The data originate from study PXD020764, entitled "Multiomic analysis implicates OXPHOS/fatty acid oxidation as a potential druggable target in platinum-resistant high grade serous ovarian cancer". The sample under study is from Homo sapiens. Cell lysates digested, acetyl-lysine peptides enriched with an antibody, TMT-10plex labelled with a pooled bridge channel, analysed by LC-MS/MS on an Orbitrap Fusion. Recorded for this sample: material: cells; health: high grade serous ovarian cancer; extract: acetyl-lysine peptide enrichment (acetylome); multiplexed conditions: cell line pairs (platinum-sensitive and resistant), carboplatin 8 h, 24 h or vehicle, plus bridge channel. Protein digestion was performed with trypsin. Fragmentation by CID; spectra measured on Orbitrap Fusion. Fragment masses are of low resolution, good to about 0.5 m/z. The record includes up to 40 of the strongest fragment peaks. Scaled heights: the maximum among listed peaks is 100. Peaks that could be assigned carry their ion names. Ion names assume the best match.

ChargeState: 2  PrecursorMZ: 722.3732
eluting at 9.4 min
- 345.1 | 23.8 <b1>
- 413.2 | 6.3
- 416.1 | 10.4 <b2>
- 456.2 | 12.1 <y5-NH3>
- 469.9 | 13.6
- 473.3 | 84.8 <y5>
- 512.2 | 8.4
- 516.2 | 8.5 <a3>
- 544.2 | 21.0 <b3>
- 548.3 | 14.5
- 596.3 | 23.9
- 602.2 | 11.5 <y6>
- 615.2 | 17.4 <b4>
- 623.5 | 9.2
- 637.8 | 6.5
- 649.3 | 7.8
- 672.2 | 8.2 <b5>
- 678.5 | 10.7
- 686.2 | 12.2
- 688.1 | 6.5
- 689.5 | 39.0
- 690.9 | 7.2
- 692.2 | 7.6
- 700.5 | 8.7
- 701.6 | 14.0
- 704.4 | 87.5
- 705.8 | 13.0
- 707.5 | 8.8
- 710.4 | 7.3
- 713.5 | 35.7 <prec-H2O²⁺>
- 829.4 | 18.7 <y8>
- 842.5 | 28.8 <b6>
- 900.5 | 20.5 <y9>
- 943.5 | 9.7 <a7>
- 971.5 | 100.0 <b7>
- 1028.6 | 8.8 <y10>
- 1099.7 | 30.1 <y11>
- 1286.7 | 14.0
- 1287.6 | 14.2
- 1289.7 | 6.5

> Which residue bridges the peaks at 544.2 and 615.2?
The step is 71.0; alanine (A) has residue mass 71.0 and matches it.

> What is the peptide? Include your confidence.
[+229.1629]-DAQAGK[+42.0106]EPGGSR [99%]

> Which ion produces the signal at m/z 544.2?
At m/z 544.2 the ion is b3, which denotes the first 3 residues (DAQ), charge 1+.

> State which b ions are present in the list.
b1, b2, b3, b4, b5, b6 and b7.

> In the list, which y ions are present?
y5, y6, y8, y9, y10 and y11.

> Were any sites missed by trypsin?
Missed cleavages: none.